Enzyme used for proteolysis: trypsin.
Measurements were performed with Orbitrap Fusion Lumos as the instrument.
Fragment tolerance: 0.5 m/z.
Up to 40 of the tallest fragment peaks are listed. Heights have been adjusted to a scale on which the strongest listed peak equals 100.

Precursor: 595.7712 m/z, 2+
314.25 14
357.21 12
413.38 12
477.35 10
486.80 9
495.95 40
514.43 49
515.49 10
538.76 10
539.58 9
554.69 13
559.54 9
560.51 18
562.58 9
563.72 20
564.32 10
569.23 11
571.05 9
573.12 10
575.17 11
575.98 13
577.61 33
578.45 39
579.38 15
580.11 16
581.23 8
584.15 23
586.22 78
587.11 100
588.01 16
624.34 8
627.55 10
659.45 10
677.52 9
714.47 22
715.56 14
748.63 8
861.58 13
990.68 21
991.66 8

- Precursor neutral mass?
  (m/z − 1.00728) × 2 = 1189.528 Da.

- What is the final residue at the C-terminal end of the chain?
  H, histidine.

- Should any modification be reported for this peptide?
  Modified: yes (oxidation on M4).

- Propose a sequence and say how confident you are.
  AEEM[Oxidation]SITVTGH
Assignment confidence: 0.99

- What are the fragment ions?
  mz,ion
314.25,y3
413.38,y4
477.35,b4
495.95,y9++
514.43,y5
515.49,y5 isotope
560.51,y10++
564.32,b5
587.11,parent-H2O++
627.55,y6
659.45,b6-H2O
677.52,b6
714.47,y7
861.58,y8
990.68,y9
991.66,y9 isotope